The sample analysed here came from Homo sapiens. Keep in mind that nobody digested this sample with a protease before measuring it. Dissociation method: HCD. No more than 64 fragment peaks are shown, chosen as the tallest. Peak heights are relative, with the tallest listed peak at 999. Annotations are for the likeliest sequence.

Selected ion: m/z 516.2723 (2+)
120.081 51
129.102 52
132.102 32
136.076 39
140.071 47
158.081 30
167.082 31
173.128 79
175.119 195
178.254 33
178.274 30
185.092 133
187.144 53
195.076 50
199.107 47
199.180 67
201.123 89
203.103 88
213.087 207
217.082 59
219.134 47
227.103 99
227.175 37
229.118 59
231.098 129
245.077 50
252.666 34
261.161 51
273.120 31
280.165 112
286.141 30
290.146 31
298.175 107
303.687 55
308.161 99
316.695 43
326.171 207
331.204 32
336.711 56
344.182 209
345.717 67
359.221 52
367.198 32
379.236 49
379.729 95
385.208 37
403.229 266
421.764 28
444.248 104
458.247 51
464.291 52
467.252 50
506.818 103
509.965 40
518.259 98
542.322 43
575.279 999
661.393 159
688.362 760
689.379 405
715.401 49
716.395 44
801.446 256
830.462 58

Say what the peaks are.
175.12 is y1 | 199.18 is IL-CO internal | 201.12 is DI-CO internal | 203.10 is a2 | 213.09 is b2-H2O | 227.18 is IL internal | 229.12 is DI internal | 231.10 is b2 | 273.12 is y2-NH3 | 286.14 is LGD internal | 290.15 is y2 | 326.17 is b3-H2O | 344.18 is b3 | 403.23 is y3 | 518.26 is y4 | 575.28 is y5 | 688.36 is y6 | 801.45 is y7

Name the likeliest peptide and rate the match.
ETILGDIDR
Chance of being right: 99%

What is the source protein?
Crooked neck-like protein 1 (CRNKL1, Q9BZJ0), residues 650 to 658.

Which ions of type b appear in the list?
b2 and b3.

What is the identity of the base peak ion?
At m/z 575.279 the ion is y5, which denotes the last 5 residues (GDIDR), charge 1+.